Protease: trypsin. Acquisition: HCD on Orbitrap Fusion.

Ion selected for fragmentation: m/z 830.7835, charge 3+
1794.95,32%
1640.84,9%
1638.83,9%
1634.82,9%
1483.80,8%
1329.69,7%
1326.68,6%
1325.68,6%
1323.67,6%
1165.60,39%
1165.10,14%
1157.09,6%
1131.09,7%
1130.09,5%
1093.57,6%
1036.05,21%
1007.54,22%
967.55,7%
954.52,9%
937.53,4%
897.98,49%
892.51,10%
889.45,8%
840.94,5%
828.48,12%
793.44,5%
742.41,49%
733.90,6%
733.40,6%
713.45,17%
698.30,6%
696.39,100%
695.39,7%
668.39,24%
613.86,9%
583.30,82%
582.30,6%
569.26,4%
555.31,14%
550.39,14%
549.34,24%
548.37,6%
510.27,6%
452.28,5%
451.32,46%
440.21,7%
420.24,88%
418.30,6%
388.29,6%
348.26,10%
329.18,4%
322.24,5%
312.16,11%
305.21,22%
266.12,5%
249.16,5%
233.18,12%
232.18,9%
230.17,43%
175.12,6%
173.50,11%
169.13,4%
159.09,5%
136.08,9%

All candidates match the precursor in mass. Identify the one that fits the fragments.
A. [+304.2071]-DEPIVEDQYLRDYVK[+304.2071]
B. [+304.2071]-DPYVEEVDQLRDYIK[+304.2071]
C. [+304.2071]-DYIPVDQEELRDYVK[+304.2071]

[+304.2071]-DYIPVDQEELRDYVK[+304.2071], listed as C.

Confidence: 99%
Identified fragments: 451.32 [y1] | 550.39 [y2] | 713.45 [y3] | 828.48 [y4] | 549.34 [y6(2+)] | 613.86 [y7(2+)] | 1483.80 [y9] | 742.41 [y9(2+)] | 1794.95 [y12] | 897.98 [y12(2+)] | 954.52 [y13(2+)] | 1036.05 [y14(2+)] | 420.24 [b1] | 583.30 [b2] | 696.39 [b3] | 793.44 [b4] | 892.51 [b5] | 1007.54 [b6] | 889.45 [b12(2+)] | 967.55 [y5-NH3] | 733.40 [y9-H2O(2+)] | 733.90 [y9-NH3(2+)] | 840.94 [y11-NH3(2+)] | 555.31 [a2] | 668.39 [a3] | 312.16 [int(PVD)] | 440.21 [int(PVDQ)] | 569.26 [int(PVDQE)] | 698.30 [int(PVDQEE)] | 136.08 [immonium Y] | 305.21 [intact tag]